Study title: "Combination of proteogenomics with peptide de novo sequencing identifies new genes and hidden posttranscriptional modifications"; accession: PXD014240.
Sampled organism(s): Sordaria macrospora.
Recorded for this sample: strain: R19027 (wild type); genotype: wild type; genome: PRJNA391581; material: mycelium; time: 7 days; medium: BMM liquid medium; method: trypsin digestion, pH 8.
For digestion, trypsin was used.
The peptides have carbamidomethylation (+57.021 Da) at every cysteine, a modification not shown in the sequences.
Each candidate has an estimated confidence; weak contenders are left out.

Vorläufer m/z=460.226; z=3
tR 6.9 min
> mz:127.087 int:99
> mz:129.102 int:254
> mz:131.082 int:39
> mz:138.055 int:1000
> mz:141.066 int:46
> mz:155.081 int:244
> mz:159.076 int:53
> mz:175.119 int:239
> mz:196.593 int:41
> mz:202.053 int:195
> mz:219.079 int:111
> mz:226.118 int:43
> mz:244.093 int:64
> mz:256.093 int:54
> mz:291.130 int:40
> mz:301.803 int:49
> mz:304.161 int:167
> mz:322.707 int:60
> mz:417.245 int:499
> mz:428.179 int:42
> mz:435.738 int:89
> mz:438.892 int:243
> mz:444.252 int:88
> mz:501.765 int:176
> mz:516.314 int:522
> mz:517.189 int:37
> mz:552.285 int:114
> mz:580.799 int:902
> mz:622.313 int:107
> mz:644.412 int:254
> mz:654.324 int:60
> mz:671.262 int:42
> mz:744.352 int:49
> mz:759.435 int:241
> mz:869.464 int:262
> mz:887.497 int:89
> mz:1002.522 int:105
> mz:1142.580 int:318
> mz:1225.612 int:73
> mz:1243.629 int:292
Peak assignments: y10++ 580.80; y4+ 516.31; y3+ 417.25; y10-H2O+ 1142.58; y11-CH4SO+ 1243.63; y5+ 644.41; b2-CH4SO+ 155.08; prec-CH4SO+++ 438.89; y6+ 759.44; y1+ 175.12; y8++ 501.77; y2+ 304.16; y9++ 552.29; b2+ 219.08; y8+ 1002.52; y7-NH3++ 435.74; y7+ 887.50; y7++ 444.25; DQ internal 244.09; y5++ 322.71; GT internal 159.08; GT-H2O internal 141.07; b7-CH4SO+ 671.26; b5-CH4SO+ 428.18; GT-CO internal 131.08
Leading candidate: AM[+15.9949]GTDQDKVIER
Estimated confidence: 99%
Other possibilities: none found
Mods: oxidation on M2
Calculated monoisotopic mass: 1377.6558 Da
Backbone bonds with an ion: 10 of 11
Protein: ABC transporter domain-containing protein (SMACR_09589, A0A8S8ZD37)
Organism: Sordaria macrospora
Precursor neutral mass: 1377.656 Da